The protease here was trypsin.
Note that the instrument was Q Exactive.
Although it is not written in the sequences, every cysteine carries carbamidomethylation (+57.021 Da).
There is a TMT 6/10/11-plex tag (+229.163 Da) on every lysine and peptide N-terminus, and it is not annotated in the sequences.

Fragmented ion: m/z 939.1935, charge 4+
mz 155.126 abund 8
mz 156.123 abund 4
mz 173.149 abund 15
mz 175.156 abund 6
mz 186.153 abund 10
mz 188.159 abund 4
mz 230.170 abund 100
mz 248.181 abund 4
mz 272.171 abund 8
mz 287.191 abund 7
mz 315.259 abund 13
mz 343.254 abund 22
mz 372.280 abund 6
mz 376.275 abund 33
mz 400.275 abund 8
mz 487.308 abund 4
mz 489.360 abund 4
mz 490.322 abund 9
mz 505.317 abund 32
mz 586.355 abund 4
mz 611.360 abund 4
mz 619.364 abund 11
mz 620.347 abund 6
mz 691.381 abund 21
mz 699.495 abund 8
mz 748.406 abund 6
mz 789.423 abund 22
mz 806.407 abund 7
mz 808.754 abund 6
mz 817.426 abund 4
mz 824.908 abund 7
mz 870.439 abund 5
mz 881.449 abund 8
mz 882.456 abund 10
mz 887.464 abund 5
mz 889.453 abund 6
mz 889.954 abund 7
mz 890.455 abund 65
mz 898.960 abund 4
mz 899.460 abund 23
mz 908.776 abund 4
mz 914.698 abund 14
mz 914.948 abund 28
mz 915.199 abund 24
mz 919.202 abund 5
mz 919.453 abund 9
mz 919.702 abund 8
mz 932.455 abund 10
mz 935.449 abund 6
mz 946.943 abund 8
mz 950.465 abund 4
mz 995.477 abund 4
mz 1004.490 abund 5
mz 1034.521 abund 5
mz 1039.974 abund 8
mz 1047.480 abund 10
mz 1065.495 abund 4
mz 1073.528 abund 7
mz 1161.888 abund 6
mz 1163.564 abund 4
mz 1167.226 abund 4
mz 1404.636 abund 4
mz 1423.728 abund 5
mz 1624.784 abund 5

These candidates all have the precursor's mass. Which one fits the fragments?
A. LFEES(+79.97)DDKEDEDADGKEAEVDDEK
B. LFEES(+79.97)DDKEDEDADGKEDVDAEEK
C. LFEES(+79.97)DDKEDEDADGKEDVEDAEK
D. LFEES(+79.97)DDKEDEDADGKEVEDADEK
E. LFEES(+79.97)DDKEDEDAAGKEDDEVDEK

Choice D, LFEES(+79.97)DDKEDEDADGKEVEDADEK. b and y ions with a match: 14 for A, 13 for B, 14 for C, 17 for D and 11 for E.

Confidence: 99%
Ions assigned: 230.170 is intact tag; 315.259 is a1; 343.254 is b1; 376.275 is y1; 487.308 is y2-H2O; 490.322 is b2; 505.317 is y2; 619.364 is b3; 620.347 is y3; 691.381 is y4; 748.406 is b4; 789.423 is y10^2; 806.407 is y5; 817.426 is b5-H3PO4; 824.908 is b10-H3PO4^2; 870.439 is y17^3; 882.456 is y12^2; 908.776 is y18^3; 914.698 is p-H3PO4^4; 914.948 is p-H3PO4^4 isotope; 915.199 is p-H3PO4^4 2nd isotope; 932.455 is b6-H3PO4; 935.449 is y6; 946.943 is b12-H3PO4^2; 995.477 is y14-H2O^2; 1004.490 is y14^2; 1034.521 is y7; 1039.974 is b14-H3PO4^2; 1047.480 is b7-H3PO4; 1163.564 is y8